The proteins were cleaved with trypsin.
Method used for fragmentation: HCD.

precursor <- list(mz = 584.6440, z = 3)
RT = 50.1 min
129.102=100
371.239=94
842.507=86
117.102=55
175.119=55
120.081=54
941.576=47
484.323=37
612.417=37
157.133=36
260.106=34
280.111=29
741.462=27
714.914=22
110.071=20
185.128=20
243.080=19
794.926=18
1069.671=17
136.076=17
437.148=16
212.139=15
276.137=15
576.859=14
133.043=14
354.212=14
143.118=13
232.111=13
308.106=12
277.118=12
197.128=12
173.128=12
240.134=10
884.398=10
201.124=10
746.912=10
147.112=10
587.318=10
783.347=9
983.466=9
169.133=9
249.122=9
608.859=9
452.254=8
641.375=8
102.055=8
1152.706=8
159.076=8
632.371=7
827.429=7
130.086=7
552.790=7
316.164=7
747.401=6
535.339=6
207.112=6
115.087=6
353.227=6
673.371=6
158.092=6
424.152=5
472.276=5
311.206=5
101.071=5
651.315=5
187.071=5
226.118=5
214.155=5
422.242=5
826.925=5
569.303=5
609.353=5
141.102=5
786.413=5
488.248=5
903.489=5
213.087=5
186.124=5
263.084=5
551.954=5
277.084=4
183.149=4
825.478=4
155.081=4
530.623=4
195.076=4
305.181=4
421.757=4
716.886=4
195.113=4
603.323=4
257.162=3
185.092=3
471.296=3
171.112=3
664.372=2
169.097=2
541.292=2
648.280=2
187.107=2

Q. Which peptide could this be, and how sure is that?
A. VC[+57.0215]FEM[+15.9949]KVTEKIPVR (secure)

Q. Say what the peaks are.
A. imm E at 102.06, imm F at 120.08, imm C(cam) at 133.04, y1-NH3 at 158.09, PV-CO internal at 169.13, VT-CO internal at 173.13, y1 at 175.12, y3(2+) at 186.12, PV internal at 197.13, VT internal at 201.12, a2 at 232.11, FE-CO internal at 249.12, y2-NH3 at 257.16, b2 at 260.11, M[+15.9949]K internal at 276.14, EM[+15.9949] internal at 277.08, FE internal at 277.12, C[+57.0215]F-CO internal at 280.11, C[+57.0215]F internal at 308.11, y3-H2O at 353.23, y3-NH3 at 354.21, y3 at 371.24, y7(2+) at 421.76, FEM[+15.9949] internal at 424.15, C[+57.0215]FE internal at 437.15, y8(2+) at 471.30, TEKI internal at 472.28, y4 at 484.32, y9(2+) at 535.34, y10-CH4SO(2+) at 576.86, y10(2+) at 608.86, y5 at 612.42, y11-CH4SO(2+) at 641.38, y11-H2O(2+) at 664.37, y11(2+) at 673.37, y12-CH4SO(2+) at 714.91, y6 at 741.46, y12(2+) at 746.91, y13-CH4SO(2+) at 794.93, y7-NH3 at 825.48, y13(2+) at 826.93, y13(2+) iso1 at 827.43, y7 at 842.51, y8 at 941.58, y9 at 1069.67, y10-CH4SO at 1152.71

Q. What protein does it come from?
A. Heterogeneous nuclear ribonucleoprotein U (HNRNPU, Q00839), residues 334 to 347.

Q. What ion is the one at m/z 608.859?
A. m/z 608.859 is due to y10(2+), that is, the last 10 residues (MKVTEKIPVR), charge 2+.